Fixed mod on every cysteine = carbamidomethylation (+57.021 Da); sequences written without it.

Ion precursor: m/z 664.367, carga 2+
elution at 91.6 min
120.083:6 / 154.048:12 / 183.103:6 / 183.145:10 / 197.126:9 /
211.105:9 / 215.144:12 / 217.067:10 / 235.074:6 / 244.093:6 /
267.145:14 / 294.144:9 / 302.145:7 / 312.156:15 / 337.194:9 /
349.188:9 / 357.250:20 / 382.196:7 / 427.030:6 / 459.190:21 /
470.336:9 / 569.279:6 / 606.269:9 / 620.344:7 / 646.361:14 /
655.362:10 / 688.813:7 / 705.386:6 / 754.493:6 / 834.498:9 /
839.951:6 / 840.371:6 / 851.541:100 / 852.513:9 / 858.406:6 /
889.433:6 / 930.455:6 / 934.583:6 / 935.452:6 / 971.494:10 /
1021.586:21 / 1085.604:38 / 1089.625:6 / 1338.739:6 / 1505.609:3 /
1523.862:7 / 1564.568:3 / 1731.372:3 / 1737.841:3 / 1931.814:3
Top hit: EISM(ox)PNGLLPLK
ID confidence: 0.90
Alternative assignments: n/a
Modifications: oxidation on M4
Elemental formula: C59H102N14O18S
Share of listed intensity explained: 48%
Bonds covered: 5 of 11
Observed mass: 1326.719 Da
Order not shown by the fragments: E1-I2, S3-M4, N6-L8, P10-K12
Labelled peaks: 217.067 int(SM(ox)-H2O), 235.074 int(SM(ox)), 312.156 b3-H2O, 357.250 y3, 459.190 b4-H2O, 470.336 y4, 655.362 precursor-H2O++, 754.493 y7, 834.498 y8-NH3, 851.541 y8, 858.406 b8, 971.494 b9, 1085.604 y10

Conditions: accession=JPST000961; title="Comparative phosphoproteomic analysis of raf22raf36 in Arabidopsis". The material is from Arabidopsis thaliana. The proteins had been digested by trypsin. Instrument for these spectra: TripleTOF 5600.